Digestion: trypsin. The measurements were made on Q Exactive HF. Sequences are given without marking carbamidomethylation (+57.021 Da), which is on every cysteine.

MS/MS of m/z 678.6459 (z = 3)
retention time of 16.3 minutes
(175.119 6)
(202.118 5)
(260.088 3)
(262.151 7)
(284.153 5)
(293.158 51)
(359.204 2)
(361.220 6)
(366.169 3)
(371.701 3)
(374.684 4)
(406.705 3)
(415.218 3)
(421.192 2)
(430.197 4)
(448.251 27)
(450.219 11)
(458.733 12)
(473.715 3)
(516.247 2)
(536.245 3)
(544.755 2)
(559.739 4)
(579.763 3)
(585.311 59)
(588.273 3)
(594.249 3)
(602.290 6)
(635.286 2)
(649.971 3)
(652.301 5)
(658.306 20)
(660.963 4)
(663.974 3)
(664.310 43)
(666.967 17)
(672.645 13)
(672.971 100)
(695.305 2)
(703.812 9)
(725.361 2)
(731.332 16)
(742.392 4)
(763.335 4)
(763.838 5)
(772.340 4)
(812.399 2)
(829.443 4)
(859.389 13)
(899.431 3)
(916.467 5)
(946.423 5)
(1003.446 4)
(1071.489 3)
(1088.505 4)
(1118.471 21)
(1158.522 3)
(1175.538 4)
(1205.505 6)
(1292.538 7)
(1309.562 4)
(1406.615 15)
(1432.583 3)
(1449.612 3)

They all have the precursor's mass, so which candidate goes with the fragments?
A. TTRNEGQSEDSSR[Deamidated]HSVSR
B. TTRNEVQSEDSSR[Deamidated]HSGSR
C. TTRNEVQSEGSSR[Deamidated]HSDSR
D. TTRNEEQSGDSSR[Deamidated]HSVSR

Option: D; peptide: TTRNEEQSGDSSR[Deamidated]HSVSR.

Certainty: 90%
Interpreted peaks:
mz,ion
175.119,y1
260.088,internal SGD
262.151,y2
284.153,y5-18(2+)
293.158,y5(2+)
359.204,b3
361.220,y3
366.169,b6(2+)
371.701,y6(2+)
406.705,y7-17(2+)
415.218,y7(2+)
421.192,b7-18(2+)
430.197,b7(2+)
448.251,y4
450.219,y8-17(2+)
458.733,y8(2+)
473.715,b8(2+)
516.247,y9(2+)
536.245,y10-17(2+)
544.755,y10(2+)
559.739,b10(2+)
579.763,y11-17(2+)
585.311,y5
588.273,y11(2+)
594.249,b11-18(2+)
602.290,b5
652.301,y12(2+)
672.645,parent-18(3+)
672.971,parent-17(3+)
731.332,b6
742.392,y6
772.340,y14-18(2+)
812.399,y7-17
859.389,b7
899.431,y8-17
916.467,y8
946.423,b8
1003.446,b9
1071.489,y10-17
1088.505,y10
1118.471,b10
1158.522,y11-17
1175.538,y11
1205.505,b11
1292.538,b12
1432.583,b13-17
1449.612,b13